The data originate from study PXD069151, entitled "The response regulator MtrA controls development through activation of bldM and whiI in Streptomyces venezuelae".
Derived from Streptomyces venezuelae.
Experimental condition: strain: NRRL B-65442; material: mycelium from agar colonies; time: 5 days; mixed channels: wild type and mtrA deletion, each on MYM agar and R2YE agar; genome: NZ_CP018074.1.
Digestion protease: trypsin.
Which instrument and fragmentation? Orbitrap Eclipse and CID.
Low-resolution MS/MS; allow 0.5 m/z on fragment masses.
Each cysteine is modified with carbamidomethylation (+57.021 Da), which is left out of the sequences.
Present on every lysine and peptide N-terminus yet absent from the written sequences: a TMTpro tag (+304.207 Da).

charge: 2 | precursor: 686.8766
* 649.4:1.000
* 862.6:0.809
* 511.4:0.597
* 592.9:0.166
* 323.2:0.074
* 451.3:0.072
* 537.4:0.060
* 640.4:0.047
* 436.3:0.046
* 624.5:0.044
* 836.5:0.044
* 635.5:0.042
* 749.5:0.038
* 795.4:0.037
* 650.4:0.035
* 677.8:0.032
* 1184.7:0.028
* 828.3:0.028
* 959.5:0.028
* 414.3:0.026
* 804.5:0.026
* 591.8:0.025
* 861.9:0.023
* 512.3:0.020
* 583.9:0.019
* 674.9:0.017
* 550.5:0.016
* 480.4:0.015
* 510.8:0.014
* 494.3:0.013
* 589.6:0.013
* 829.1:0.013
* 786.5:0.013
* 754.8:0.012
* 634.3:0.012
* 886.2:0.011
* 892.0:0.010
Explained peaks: y4 = 414.3, y5 +P = 511.4, y6 +L = 624.5, y8 +PD = 836.5, b2 +TM = 537.4, b4 +PD = 749.5, b5 +L = 862.6, b6 +P = 959.5, b8 +PQ = 1184.7, b8++ = 592.9, y5 isotope = 512.3
Suggested sequence: TMPDLPPQIG - 99%
PTMs: only the fixed ones
Elemental formula: C55[13C]7H102N12[15N]2O18S
Mass error: -0.5 ppm
Bond coverage: 5 of 9
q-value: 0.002
Source protein: Elongation factor Ts (tsf, A0A5P2AMX8)
Residues: 159-168